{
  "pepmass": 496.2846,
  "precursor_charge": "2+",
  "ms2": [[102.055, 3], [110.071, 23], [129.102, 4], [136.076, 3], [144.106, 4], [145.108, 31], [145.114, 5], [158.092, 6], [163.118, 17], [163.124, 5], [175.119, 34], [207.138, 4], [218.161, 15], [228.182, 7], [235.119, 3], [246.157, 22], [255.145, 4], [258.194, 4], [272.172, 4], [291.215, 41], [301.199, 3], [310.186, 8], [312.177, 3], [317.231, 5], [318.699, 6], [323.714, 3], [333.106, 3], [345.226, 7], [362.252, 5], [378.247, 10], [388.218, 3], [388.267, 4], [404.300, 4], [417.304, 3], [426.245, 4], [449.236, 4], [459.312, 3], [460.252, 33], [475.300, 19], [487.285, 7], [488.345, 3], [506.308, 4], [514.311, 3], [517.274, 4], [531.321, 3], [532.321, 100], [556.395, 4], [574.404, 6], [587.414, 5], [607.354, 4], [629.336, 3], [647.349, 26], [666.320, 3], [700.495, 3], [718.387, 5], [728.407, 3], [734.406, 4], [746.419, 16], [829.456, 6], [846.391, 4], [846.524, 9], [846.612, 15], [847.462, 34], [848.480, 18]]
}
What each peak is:
- y1, 291.215
- y2, 378.247
- y3, 475.300
- y4, 532.321
- y5, 647.349
- y6, 746.419
- b1, 246.157
- b2, 345.226
- b3, 460.252
- b4, 517.274
- y4-H2O, 514.311
- y5-H2O, 629.336
- y6-H2O, 728.407
- a1, 218.161
- a2, 317.231
- precursor-H2O²⁺, 487.285
- tag ion, 145.108
Ranked matches:
1. (itraq4)-TVDGPSK(itraq4), 99%
Chemical formula: C37[13C]6H74N10[15N]2O14
Calculated mass: 990.5589 Da
Error: -4.3 ppm
Intensity explained: 53%
Bond coverage: 6 of 6
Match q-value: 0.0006
Protein match: Glyceraldehyde-3-phosphate dehydrogenase, testis-specific (Gapdhs, Q64467)
Observed mass: 990.555 Da
Order not fixed by the main ion series: none

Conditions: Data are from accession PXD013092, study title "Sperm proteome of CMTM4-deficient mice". Sample source (organism): Mus musculus. Conditions of this sample: material: sperm; itraq mix: Cmtm4 knockout and wild type. Proteins were proteolysed with trypsin. Instrument | Q Exactive.